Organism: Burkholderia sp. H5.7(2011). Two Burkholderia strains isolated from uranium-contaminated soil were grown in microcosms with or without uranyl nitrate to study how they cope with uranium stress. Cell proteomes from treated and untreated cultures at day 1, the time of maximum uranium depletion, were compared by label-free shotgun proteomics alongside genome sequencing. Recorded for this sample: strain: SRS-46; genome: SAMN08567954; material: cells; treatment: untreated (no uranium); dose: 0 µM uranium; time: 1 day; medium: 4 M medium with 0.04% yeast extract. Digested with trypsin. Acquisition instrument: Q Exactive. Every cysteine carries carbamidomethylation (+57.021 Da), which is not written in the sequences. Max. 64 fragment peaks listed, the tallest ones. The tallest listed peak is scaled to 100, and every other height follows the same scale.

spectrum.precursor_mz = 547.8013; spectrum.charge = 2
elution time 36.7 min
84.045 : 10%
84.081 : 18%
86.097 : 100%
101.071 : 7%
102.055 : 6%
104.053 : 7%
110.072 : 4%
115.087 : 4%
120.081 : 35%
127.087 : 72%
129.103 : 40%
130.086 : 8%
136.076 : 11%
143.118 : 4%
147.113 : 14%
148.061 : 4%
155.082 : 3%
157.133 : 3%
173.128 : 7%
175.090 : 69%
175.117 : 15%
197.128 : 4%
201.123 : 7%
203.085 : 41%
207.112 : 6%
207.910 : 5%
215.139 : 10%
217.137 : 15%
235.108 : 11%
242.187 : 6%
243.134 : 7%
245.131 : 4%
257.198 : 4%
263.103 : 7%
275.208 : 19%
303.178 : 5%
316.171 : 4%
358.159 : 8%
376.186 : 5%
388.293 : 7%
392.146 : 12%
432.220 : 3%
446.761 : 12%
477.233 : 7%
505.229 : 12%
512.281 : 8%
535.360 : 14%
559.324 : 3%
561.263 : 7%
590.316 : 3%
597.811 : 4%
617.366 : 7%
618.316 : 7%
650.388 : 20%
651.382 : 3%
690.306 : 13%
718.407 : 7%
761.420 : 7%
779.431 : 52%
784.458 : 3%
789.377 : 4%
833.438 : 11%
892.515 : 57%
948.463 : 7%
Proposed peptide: AMIEDFLKK
Est. probability: 99%
Other possibilities: -
Explained intensity: 72% | Bond coverage: 8 of 8 | Precursor neutral mass: 1093.588 Da | Residues whose order the peaks leave open: none
Assigned peaks:
ion	m/z
imm. E-H2O	84.045
imm. K-NH3	84.081
imm. L/I	86.097
imm. E	102.055
imm. M	104.053
imm. F	120.081
y1-H2O	129.103
y1-NH3	130.086
y1	147.113
a2	175.090
b2	203.085
int. IE-CO	215.139
int. MI-CO	217.137
int. DF-CO	235.108
int. LK	242.187
int. IE	243.134
int. MI	245.131
y2-H2O	257.198
int. DF	263.103
y2	275.208
b3	316.171
int. IED	358.159
int. DFL	376.186
y3	388.293
int. EDF	392.146
y7 2+	446.761
int. IEDF	505.229
y8 2+	512.281
y4	535.360
y5	650.388
y6-H2O	761.420
y6	779.431
y7	892.515
Apparently also in the isolation window: ISVKPLLTVEEEQR [z=3] - y1 175.117, b2 201.123, y2 303.178, y3 432.220, y4 561.263, y5 690.306, y6 789.377